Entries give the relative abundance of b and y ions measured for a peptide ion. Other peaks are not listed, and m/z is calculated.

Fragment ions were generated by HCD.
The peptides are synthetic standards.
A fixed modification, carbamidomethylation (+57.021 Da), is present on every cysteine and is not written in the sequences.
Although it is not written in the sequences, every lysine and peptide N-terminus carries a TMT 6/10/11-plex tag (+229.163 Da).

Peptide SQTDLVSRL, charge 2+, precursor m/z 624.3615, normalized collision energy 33
317.202:167 [b1]|375.235:56 [y3]|445.261:111 [b2]
474.303:167 [y4]|546.308:56 [b3]|558.814:444 [b8^2+]
587.388:778 [y5]|661.335:1000 [b4]|774.419:278 [b5]
873.488:167 [b6]

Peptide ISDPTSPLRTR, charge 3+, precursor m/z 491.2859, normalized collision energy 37
175.119:70 [y1]|276.167:20 [y2]|321.706:50 [y5^2+]
343.254:60 [b1]|365.222:50 [y6^2+]|415.746:30 [y7^2+]
430.286:70 [b2]|464.272:1000 [y8^2+]|545.313:960 [b3]
565.302:20 [y10^2+]|642.405:80 [y5]|649.369:10 [b10^2+]
729.437:50 [y6]|743.414:20 [b5]|830.484:50 [y7]
927.537:20 [y8]

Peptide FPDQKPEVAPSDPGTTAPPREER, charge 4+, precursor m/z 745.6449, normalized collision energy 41
175.119:250 [y1]|304.162:240 [y2]|377.239:280 [b1]
392.209:100 [y6^2+]|427.728:50 [y7^2+]|433.204:20 [y3]
474.291:10 [b2]|478.251:20 [y8^2+]|528.775:20 [y9^2+]
537.821:170 [b5^2+]|557.286:20 [y10^2+]|586.347:10 [b6^2+]
589.305:270 [y4]|605.812:1000 [y11^2+]|650.869:240 [b7^2+]
700.403:130 [b8^2+]|717.377:50 [b4]|735.922:150 [b9^2+]
755.368:30 [y14^2+]|783.411:80 [y6]|790.887:10 [y15^2+]
827.964:10 [b11^2+]|854.448:30 [y7]|868.447:10 [y22^3+]
885.477:160 [b12^2+]|953.469:20 [y18^2+]|955.496:20 [y8]
1056.543:20 [y9]|1074.635:10 [b5]|1113.565:10 [y10]
1210.617:90 [y11]

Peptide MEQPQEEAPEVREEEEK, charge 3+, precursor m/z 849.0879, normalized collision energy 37
361.211:350 [b1]|376.276:270 [y1]|490.253:710 [b2]
505.318:210 [y2]|524.777:50 [y6^2+]|574.311:740 [y7^2+]
618.312:1000 [b3]|634.361:170 [y3]|638.833:20 [y8^2+]
687.359:160 [y9^2+]|715.365:50 [b4]|722.878:600 [y10^2+]
763.404:140 [y4]|787.399:190 [y11^2+]|827.409:60 [b12^2+]
851.920:80 [y12^2+]|891.930:20 [b13^2+]|892.446:210 [y5]
915.950:60 [y13^2+]|956.451:70 [b14^2+]|964.476:760 [y14^2+]
972.466:200 [b6]|1020.973:80 [b15^2+]|1028.505:90 [y15^2+]
1048.547:20 [y6]|1085.494:70 [b16^2+]|1093.026:130 [y16^2+]
1101.508:280 [b7]|1147.616:50 [y7]|1172.546:190 [b8]
1269.598:20 [b9]|1373.711:80 [y9]|1398.641:80 [b10]
1444.748:50 [y10]|1497.709:10 [b11]|1573.791:20 [y11]
1702.833:20 [y12]|1927.945:40 [y14]

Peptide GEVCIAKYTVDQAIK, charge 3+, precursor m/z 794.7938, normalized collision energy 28
376.276:600 [y1]|416.234:120 [b2]|489.360:160 [y2]
515.303:60 [b3]|560.397:130 [y3]|608.860:310 [b7^2+]
675.333:60 [b4]|688.456:520 [y4]|690.391:320 [b8^2+]
740.915:310 [b9^2+]|790.450:340 [b10^2+]|797.982:170 [y10^2+]
803.482:190 [y5]|847.963:1000 [b11^2+]|854.524:60 [y11^2+]
859.455:40 [b6]|902.551:80 [y6]|911.992:180 [b12^2+]
934.539:70 [y12^2+]|947.511:170 [b13^2+]|984.074:40 [y13^2+]
1003.599:110 [y7]|1004.053:200 [b14^2+]

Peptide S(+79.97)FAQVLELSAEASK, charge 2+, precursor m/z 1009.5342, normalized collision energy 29
376.276:960 [y1]|397.169:600 [b1]|463.308:530 [y2]
534.345:700 [y3]|615.274:390 [b3]|663.387:450 [y4]
734.425:570 [y5]|743.333:550 [b4]|821.457:1000 [y6]
842.401:670 [b5]|934.541:890 [y7]|955.485:500 [b6]
1063.583:700 [y8]|1084.528:460 [b7]|1176.667:970 [y9]
1197.612:230 [b8]|1275.736:460 [y10]|1403.794:290 [y11]
1474.831:270 [y12]|1484.724:100 [b11]|1621.900:260 [y13]

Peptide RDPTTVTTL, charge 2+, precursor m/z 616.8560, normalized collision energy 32
233.150:556 [y2]|334.197:111 [y3]|400.727:222 [b5^2+]
450.261:444 [b6^2+]|500.785:1000 [b7^2+]|501.298:1000 [b2]
551.309:1000 [b8^2+]|732.414:222 [y7]|899.515:333 [b6]
1000.562:222 [b7]

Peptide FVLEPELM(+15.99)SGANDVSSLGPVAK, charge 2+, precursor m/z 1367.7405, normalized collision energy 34
376.276:270 [y1]|377.239:210 [b1]|447.313:230 [y2]
476.307:350 [b2]|589.391:340 [b3]|643.434:240 [y4]
700.456:490 [y5]|718.434:1000 [b4]|813.540:120 [y6]
815.486:20 [b5]|900.572:120 [y7]|944.529:110 [b6]
987.604:170 [y8]|1009.027:30 [y18^2+]|1057.613:100 [b7]
1086.672:120 [y9]|1201.699:30 [y10]|1204.649:50 [b8]
1291.681:20 [b9]|1315.742:50 [y11]|1386.779:30 [y12]
1419.739:20 [b11]|1443.800:50 [y13]|1530.833:40 [y14]
1533.782:10 [b12]|1648.809:10 [b13]|1677.868:10 [y15]

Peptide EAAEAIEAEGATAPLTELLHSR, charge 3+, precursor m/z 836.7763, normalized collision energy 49
175.119:140 [y1]|262.151:70 [y2]|313.193:30 [y5^2+]
359.213:220 [b1]|399.210:60 [y3]|430.250:250 [b2]
501.287:330 [b3]|512.294:50 [y4]|625.378:60 [y5]
630.330:940 [b4]|701.367:1000 [b5]|754.421:20 [y6]
814.451:210 [b6]|855.468:50 [y7]|943.493:120 [b7]
968.552:20 [y8]|1014.531:20 [b8]|1065.605:70 [y9]
1136.642:20 [y10]